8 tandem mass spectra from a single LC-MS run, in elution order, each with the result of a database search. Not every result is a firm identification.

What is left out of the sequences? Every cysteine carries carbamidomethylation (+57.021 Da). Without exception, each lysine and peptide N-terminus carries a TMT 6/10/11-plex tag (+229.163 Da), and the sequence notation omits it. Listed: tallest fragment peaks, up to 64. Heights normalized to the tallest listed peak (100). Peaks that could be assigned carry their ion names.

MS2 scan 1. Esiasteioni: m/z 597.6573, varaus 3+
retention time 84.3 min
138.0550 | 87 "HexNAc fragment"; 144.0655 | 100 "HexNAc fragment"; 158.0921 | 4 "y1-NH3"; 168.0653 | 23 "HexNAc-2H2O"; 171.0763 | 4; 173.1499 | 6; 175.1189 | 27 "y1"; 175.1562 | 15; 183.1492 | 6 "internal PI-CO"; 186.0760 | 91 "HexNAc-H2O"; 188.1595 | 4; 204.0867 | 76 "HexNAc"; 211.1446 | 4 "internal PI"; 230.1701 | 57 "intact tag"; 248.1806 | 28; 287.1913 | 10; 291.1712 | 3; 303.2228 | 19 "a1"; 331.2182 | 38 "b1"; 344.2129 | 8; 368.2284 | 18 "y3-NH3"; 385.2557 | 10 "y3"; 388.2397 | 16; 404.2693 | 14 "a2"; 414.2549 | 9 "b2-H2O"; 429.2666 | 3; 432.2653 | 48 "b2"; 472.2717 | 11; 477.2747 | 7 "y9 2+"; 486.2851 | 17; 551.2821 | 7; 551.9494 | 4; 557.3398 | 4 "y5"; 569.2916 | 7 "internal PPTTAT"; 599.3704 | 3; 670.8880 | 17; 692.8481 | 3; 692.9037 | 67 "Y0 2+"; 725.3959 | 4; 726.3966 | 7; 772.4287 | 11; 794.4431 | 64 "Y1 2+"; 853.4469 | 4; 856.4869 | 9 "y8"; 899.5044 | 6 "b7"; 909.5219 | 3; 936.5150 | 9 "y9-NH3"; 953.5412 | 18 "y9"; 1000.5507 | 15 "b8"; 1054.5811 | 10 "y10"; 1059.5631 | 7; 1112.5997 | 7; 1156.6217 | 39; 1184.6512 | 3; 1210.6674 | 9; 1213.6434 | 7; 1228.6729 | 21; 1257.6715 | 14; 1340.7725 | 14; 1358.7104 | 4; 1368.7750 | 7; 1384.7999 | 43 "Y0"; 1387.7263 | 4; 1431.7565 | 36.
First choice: TTPPTTATPIR with O-linked sugar of composition HexNAc2 (+406.159 Da); the site is not settled
Estimated probability: 90%
Alternative assignments: n/a

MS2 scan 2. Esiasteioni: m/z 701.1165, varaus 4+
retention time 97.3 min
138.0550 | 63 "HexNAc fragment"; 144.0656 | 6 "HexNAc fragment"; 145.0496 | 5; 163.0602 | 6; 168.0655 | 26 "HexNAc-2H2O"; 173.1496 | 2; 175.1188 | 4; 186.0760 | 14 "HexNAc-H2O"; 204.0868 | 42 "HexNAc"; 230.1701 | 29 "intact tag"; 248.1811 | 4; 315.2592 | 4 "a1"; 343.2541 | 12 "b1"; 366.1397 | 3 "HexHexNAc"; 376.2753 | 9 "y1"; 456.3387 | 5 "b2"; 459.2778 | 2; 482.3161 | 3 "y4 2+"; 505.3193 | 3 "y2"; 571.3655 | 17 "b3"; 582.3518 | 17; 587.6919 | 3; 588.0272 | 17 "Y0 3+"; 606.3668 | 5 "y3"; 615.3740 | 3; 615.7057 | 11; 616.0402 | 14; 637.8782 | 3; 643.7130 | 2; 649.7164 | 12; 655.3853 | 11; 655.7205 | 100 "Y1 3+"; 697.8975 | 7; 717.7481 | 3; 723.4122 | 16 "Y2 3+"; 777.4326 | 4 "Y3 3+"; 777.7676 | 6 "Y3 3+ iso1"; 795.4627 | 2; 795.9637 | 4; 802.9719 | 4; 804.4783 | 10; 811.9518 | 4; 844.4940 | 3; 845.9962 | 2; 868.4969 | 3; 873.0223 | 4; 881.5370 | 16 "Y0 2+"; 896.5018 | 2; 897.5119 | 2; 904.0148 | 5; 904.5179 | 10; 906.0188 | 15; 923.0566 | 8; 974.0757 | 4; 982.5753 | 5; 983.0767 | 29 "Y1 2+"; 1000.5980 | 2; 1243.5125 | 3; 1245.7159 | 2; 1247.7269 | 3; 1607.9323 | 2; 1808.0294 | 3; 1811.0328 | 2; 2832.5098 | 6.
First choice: LIDNN[Glycan:HexNAc2Hex3Fuc1]KTEK as its M+1 isotope
Estimated probability: 90%
Alternative assignments: n/a

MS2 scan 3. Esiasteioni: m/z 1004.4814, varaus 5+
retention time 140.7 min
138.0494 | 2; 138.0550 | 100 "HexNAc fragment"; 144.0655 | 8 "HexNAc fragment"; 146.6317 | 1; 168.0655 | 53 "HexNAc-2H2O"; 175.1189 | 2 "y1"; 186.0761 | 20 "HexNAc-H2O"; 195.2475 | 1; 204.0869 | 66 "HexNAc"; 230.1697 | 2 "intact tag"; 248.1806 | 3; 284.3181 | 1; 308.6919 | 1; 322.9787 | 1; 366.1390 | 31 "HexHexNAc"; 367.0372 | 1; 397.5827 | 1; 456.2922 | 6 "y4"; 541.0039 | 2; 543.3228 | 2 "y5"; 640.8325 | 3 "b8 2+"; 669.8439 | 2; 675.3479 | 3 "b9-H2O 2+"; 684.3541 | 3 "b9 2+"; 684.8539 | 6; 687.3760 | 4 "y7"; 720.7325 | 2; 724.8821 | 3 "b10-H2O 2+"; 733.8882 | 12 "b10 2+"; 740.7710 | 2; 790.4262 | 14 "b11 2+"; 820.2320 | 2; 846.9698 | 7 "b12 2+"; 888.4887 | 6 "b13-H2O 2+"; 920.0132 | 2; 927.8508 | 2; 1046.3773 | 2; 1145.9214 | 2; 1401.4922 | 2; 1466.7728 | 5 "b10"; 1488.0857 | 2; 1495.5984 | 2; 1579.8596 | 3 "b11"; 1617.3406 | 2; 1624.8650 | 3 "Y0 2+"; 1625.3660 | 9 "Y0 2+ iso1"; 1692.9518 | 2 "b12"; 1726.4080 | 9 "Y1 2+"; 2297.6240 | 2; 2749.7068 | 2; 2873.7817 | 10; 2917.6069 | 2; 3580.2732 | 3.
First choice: NKGCSSSTSVLLTLDNNVVNGSSPAIR, glycosylated (about 1769 Da of glycan, composition uncertain), taking the precursor as the M+1 isotope peak
Estimated probability: 90%
Alternative assignments: n/a

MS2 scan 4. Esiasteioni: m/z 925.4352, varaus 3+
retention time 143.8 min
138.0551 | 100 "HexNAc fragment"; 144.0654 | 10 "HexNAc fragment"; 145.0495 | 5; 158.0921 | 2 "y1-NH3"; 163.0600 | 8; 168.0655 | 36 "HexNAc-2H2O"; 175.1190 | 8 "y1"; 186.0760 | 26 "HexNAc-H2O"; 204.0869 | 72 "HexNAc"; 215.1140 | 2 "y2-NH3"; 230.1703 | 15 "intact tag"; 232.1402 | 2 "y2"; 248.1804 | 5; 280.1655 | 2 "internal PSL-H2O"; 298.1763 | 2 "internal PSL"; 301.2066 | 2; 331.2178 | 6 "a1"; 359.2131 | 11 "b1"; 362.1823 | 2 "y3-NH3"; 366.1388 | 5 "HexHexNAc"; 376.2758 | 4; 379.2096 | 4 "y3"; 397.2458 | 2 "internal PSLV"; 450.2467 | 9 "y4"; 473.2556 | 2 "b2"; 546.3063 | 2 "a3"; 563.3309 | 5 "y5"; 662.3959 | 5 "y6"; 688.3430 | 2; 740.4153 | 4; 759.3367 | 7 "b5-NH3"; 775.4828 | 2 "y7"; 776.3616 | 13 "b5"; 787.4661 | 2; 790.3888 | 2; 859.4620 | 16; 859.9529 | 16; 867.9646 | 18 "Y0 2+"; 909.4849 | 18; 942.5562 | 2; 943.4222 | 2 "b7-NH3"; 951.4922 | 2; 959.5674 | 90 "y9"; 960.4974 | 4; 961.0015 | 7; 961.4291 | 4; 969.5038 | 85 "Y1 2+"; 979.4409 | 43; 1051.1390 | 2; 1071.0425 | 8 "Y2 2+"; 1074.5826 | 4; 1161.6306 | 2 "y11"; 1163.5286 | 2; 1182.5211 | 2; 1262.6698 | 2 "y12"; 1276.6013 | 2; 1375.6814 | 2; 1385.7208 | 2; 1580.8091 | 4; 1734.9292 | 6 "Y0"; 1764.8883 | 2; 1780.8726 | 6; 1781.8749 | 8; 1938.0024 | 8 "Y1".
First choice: ENTSDPSLVIAFGR carrying about 1038 Da of N-glycan of unsettled composition, taking the precursor as the M+1 isotope peak
Estimated probability: 90%
Alternative assignments: n/a

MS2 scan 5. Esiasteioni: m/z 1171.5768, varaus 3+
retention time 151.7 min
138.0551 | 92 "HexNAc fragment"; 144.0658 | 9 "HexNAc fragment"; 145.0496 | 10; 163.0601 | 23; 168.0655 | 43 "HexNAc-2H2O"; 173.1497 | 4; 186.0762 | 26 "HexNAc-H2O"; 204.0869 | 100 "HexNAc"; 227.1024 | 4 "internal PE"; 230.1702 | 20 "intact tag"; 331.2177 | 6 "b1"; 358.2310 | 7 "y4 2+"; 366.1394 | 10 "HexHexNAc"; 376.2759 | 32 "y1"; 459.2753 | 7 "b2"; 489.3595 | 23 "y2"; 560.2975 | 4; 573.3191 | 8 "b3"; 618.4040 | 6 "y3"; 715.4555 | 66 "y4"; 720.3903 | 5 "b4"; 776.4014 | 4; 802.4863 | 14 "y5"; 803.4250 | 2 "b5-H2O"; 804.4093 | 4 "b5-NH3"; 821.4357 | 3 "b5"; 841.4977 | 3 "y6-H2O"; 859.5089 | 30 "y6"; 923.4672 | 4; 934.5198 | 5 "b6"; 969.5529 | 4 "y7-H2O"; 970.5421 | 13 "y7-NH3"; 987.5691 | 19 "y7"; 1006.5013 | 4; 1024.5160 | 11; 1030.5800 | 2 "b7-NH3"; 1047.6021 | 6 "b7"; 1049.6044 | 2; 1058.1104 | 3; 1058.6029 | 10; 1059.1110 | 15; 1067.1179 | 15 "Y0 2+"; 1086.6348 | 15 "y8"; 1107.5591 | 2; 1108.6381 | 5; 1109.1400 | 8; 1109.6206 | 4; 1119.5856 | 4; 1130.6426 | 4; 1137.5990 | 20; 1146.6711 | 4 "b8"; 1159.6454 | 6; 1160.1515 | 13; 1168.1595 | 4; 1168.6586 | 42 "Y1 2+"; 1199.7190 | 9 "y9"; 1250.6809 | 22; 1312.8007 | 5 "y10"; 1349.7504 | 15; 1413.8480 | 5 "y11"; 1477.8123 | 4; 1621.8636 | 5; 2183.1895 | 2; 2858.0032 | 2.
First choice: TQN[Glycan:HexNAc2Hex6]FTLLVQGSPELK as its M+1 isotope
Estimated probability: 90%
Alternative assignments: n/a

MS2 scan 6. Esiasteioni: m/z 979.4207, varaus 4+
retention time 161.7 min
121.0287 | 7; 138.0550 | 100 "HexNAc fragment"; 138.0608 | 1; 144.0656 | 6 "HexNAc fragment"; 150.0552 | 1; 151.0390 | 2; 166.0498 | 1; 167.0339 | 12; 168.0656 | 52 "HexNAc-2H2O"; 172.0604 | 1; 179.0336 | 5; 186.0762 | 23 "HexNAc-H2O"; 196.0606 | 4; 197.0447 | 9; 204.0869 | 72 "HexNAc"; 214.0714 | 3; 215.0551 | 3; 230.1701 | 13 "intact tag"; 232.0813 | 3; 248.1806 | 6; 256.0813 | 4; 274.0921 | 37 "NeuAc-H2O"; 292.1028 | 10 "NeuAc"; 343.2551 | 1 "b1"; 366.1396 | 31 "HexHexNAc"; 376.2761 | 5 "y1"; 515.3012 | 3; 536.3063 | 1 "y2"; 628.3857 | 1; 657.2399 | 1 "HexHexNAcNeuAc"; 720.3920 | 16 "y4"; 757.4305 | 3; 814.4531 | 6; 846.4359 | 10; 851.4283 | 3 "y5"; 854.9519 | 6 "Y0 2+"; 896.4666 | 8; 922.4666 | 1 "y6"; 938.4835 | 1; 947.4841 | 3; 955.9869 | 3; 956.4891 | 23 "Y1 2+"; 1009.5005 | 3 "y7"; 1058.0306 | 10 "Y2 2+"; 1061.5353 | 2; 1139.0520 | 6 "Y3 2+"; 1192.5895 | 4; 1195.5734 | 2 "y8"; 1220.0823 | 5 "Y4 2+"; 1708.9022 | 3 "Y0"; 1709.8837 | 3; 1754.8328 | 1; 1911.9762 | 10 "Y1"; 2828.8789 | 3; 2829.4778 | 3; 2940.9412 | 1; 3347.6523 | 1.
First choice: LGN[Glycan:HexNAc4Hex5NeuAc2]WSAMPSCK as its M+1 isotope
Estimated probability: 90%
Alternative assignments: n/a

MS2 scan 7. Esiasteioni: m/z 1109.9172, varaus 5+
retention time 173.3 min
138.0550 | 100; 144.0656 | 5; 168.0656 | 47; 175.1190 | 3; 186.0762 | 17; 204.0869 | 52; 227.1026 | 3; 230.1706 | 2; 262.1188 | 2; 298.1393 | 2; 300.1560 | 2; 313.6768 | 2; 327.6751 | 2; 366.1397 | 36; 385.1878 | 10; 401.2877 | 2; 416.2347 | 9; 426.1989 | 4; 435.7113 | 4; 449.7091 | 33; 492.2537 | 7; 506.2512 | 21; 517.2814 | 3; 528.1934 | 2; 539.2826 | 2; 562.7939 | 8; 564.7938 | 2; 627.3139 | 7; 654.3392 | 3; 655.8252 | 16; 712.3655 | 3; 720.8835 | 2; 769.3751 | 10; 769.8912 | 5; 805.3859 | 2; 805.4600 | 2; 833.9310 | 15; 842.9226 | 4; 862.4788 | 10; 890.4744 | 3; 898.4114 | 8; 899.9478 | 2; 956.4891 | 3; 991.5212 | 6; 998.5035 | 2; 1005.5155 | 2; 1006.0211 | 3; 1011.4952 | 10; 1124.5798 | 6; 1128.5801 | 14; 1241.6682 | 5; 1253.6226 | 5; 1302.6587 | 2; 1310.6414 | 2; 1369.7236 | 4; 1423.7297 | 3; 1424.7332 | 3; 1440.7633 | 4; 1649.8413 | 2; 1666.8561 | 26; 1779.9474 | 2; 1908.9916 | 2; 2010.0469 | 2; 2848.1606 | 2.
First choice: none found

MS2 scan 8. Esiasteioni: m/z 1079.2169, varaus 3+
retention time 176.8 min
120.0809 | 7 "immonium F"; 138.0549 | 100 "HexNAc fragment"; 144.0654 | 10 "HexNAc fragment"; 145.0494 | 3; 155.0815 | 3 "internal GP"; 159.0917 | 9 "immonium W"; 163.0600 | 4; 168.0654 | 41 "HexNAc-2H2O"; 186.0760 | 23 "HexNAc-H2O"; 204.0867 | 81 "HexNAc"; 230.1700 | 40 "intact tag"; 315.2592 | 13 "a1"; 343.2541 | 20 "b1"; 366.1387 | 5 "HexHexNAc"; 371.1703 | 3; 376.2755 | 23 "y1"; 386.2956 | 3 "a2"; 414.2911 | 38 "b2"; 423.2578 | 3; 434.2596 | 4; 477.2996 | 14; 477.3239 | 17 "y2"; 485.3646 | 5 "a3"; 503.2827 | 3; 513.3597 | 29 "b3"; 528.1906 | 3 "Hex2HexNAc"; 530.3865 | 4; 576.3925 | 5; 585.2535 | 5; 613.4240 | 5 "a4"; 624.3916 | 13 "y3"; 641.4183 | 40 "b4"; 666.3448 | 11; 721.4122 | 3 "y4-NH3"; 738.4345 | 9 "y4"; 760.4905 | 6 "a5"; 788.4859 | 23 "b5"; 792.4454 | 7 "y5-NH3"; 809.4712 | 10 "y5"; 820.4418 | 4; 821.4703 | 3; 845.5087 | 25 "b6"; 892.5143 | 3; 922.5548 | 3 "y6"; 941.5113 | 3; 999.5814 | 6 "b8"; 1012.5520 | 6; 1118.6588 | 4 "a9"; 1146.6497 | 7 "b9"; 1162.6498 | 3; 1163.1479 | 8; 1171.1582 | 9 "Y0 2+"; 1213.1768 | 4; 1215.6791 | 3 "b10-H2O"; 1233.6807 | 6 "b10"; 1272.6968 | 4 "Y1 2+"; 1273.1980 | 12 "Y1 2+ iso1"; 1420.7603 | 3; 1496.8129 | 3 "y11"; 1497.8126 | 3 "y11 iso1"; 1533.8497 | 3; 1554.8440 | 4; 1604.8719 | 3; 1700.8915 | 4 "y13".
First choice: IAVQFGPGFSWIAN[Glycan:HexNAc2Hex3]FTK as its M+2 isotope
Estimated probability: 90%
Alternative assignments: n/a

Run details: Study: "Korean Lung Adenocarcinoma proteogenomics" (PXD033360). Species sampled: Homo sapiens. The sample: material: lung tissue; clinical group: never-smoker lung adenocarcinoma without EGFR or ALK alteration; extract: tryptic peptides, high-pH reversed-phase fraction, global proteome; fraction: 4. Digestion of the proteins employed trypsin. Instrument = Q Exactive; fragmentation = HCD.